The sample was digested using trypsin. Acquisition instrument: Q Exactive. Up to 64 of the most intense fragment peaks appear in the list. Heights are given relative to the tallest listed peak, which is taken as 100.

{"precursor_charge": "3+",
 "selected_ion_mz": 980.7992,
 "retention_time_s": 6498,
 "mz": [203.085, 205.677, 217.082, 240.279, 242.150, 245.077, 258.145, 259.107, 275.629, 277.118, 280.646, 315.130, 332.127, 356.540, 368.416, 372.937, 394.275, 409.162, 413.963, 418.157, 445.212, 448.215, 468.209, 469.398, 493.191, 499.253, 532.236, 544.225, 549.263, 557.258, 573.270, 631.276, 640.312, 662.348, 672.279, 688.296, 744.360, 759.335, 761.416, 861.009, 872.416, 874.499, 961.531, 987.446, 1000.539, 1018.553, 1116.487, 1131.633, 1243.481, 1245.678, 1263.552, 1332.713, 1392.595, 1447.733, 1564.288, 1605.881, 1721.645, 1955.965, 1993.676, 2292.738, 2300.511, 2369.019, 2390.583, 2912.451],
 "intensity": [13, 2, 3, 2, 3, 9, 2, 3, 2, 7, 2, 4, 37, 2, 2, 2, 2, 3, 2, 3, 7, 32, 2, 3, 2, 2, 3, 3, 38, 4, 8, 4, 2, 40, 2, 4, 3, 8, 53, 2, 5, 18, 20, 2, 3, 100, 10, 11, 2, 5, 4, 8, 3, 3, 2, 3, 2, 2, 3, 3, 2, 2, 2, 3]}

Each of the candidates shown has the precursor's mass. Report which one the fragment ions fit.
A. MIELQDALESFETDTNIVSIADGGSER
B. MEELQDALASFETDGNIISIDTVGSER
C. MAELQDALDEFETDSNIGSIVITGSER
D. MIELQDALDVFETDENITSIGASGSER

Option C. Matched b and y ions: 1 for A, 2 for B, 22 for C and 1 for D.

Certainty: 99%
Peaks accounted for: [(448.215, "y4"), (549.263, "y5 +T"), (662.348, "y6 +I"), (761.416, "y7 +V"), (874.499, "y8 +I"), (961.531, "y9 +S"), (1018.553, "y10 +G"), (1131.633, "y11 +I"), (1245.678, "y12 +N"), (1332.713, "y13 +S"), (1447.733, "y14 +D"), (203.085, "b2 +MA"), (332.127, "b3 +E"), (445.212, "b4 +L"), (573.270, "b5 +Q"), (688.296, "b6 +D"), (759.335, "b7 +A"), (872.416, "b8 +L"), (987.446, "b9 +D"), (1116.487, "b10 +E"), (1263.552, "b11 +F"), (1392.595, "b12 +E"), (532.236, "y5-17"), (1000.539, "y10-18"), (217.082, "internal-TD"), (242.150, "internal-LQ"), (245.077, "internal-DE"), (258.145, "internal-IGS"), (259.107, "internal-EF-18"), (277.118, "internal-EF"), (315.130, "internal-QDA"), (418.157, "internal-TDSN"), (493.191, "internal-FETD")]